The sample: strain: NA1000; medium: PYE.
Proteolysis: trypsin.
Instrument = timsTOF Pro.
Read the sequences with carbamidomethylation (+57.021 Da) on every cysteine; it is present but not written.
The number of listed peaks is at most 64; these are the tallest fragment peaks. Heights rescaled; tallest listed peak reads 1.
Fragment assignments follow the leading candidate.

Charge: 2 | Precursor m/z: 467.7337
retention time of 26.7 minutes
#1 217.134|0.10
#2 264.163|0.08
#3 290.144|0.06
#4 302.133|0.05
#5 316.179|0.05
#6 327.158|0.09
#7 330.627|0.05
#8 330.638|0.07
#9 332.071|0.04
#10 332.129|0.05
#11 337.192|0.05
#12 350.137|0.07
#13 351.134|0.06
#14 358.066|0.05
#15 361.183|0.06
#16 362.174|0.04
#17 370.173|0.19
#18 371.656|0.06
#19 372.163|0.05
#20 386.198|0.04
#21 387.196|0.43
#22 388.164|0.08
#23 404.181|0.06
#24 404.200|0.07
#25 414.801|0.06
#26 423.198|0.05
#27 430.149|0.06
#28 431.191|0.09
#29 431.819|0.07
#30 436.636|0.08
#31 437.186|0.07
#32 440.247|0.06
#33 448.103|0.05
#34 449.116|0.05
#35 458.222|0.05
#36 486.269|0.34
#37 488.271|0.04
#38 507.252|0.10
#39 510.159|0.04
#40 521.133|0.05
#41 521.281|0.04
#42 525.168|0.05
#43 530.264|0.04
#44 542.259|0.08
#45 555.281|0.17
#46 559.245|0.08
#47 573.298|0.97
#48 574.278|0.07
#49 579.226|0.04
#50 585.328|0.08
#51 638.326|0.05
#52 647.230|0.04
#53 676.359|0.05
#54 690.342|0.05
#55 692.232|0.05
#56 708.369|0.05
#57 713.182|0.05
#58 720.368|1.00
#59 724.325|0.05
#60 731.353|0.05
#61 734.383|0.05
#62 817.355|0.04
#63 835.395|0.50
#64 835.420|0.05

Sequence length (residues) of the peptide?
Residues: 8.

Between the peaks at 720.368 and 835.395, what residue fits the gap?
Between the peaks lies a gap of 115.027, matching aspartate (D), for which the residue mass is 115.027.

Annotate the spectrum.
y(2)+ +DR	290.144
y(3)+ +P	387.196
y(4)+ +V	486.269
y(5)+ +S	573.298
y(6)+ +F	720.368
y(7)+ +D	835.395
b(3)+ +VDF	362.174
y(3)-NH3+	370.173
y(5)-H2O+	555.281
b(4)-H2O+	431.191
b(5)-H2O+	530.264
internal DFS	350.137

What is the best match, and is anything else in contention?
#1 VDFSVPDR | high, 99%

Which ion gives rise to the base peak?
At m/z 720.368 the ion is y(6)+, which denotes the last 6 residues (FSVPDR), charge 1+.